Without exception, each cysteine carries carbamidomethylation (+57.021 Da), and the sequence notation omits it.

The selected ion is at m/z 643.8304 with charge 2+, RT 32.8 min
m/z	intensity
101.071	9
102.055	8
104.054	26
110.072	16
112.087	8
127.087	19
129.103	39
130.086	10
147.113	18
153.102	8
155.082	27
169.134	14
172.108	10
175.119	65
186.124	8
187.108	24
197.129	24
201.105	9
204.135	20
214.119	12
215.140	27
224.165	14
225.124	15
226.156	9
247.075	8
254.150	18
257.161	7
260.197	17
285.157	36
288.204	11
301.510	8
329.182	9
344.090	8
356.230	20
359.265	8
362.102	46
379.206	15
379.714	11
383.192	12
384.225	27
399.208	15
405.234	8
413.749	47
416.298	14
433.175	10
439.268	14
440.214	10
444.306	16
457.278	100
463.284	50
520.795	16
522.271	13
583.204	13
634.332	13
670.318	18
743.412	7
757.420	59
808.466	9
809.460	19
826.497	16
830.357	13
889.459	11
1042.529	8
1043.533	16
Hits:
1. MDDVPVADIRR: fairly confident
Modified residues: none | Chemical formula: C53H91N17O18S | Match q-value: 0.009 | Protein: ATP synthase subunit alpha (atpA, A0ABY6IC07)
Labelled peaks:
- y1, 175.119
- y8++, 463.284
- y7++, 413.749
- b3, 362.102
- immonium M, 104.054
- y7-NH3, 809.460
- y9++, 520.795
- y3, 444.306
- y7, 826.497
- int. PVAD, 383.192
- immonium R-NH3, 112.087
- b3-H2O, 344.090
- y7-NH3++, 405.234
- b2, 247.075

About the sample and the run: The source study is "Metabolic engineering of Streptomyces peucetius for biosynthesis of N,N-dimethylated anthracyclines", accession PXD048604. The sample was taken from Streptomyces peucetius subsp. caesius. Protease for the digest: trypsin. How were the spectra acquired? On Q Exactive HF, using HCD.